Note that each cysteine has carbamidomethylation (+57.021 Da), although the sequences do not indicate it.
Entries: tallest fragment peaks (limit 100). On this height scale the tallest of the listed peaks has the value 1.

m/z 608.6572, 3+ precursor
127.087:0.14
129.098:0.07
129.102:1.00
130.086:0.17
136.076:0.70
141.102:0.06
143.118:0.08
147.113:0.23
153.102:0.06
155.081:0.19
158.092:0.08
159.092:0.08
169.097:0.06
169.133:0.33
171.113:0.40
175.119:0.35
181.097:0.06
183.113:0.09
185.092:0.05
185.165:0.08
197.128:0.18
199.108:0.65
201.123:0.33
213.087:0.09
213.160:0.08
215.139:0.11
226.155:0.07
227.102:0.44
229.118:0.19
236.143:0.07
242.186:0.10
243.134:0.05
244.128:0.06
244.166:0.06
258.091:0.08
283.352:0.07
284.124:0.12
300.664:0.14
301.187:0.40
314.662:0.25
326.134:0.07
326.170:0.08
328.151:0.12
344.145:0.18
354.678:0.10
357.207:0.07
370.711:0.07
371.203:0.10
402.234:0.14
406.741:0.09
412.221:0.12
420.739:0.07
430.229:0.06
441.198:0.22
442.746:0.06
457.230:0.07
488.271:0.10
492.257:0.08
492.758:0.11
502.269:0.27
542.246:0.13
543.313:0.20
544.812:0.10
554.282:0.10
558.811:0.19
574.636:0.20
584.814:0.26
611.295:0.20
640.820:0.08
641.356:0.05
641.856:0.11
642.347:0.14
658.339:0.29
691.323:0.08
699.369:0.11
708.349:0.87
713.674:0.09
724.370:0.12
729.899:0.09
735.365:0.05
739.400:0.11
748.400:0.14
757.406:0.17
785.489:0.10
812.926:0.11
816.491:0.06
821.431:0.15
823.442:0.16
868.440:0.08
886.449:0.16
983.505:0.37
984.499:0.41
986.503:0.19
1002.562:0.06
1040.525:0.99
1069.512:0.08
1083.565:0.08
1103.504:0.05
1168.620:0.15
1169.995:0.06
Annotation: 136.076 (imm Y); 158.092 (y1-NH3); 175.119 (y1); 314.662 (b5++); 354.678 (y5++); 371.203 (b6++); 412.221 (b7-NH3++); 420.739 (b7++); 502.269 (b8++); 558.811 (b9++); 611.295 (y4); 691.323 (y5-NH3); 708.349 (y5); 724.370 (b6-NH3); 821.431 (y6); 823.442 (b7-NH3); 984.499 (y7); 986.503 (b8-NH3); 1083.565 (y8)
Sequences that fit:
1) GRREEIVYLPCIYR (98%)
PTMs: only the fixed ones; Chemical formula: C81H130N24O22S; Error: -0.8 ppm; Matched intensity: 26%; Cleavages seen: 7 of 13; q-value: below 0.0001; Observed mass: 1822.950 Da; Stretches of unproven order: G1-E5, C11-Y13
Likely interfering peptide: TPEVDIKGPEVDIEGPK, charge 3, m/z 608.32; its peaks: 147.113 (y1); 199.108 (b2); 244.166 (y2); 301.187 (y3); 328.151 (b3); 430.229 (y4); 542.246 (b5); 543.313 (y5); 658.339 (y6); 757.406 (y7); 886.449 (y8); 983.505 (y9); 1040.525 (y10); 1168.620 (y11)

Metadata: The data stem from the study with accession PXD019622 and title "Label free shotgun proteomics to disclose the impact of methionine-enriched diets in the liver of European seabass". The analysed material came from Dicentrarchus labrax. The sample: material: liver; time: 85 days of feeding. The peptides result from digestion with trypsin. The mass spectrometer used for acquisition was Q Exactive.